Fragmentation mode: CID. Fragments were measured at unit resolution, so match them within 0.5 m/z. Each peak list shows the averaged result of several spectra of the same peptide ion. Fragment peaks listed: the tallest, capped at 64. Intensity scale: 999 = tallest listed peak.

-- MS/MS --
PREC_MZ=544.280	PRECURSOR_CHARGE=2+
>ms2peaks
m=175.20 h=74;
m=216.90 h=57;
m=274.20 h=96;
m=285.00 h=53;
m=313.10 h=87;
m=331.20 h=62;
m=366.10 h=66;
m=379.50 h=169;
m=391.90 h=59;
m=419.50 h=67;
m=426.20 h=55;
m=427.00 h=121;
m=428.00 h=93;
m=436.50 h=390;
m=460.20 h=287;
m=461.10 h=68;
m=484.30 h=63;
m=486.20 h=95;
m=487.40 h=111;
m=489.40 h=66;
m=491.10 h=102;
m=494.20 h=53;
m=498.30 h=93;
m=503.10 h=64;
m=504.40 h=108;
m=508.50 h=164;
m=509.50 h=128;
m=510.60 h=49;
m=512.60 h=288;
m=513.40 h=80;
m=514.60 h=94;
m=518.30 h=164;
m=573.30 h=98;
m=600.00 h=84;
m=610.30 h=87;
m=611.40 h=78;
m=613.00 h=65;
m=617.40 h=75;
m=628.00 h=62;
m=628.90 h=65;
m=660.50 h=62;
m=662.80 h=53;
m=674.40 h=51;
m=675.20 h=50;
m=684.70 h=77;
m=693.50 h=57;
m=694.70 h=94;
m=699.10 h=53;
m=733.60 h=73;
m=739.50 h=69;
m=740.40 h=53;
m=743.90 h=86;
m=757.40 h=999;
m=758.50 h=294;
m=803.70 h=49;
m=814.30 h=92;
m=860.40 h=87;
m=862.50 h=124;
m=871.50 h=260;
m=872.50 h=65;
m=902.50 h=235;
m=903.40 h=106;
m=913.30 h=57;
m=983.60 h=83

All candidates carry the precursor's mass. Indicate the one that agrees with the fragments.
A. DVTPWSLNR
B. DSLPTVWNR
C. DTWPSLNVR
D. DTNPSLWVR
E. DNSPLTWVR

Choice D, DTNPSLWVR. b and y ions that find a matching peak: 4 for A, 5 for B, 7 for C, 15 for D and 7 for E.

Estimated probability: 99%
Ion assignments:
175.20 → y1
216.90 → b2
274.20 → y2
313.10 → b3-H2O
436.50 → y7^2
460.20 → y3
461.10 → y3 iso1
573.30 → y4
610.30 → b6-H2O
757.40 → y6
758.50 → y6 iso1
814.30 → b7
871.50 → y7
872.50 → y7 iso1
913.30 → b8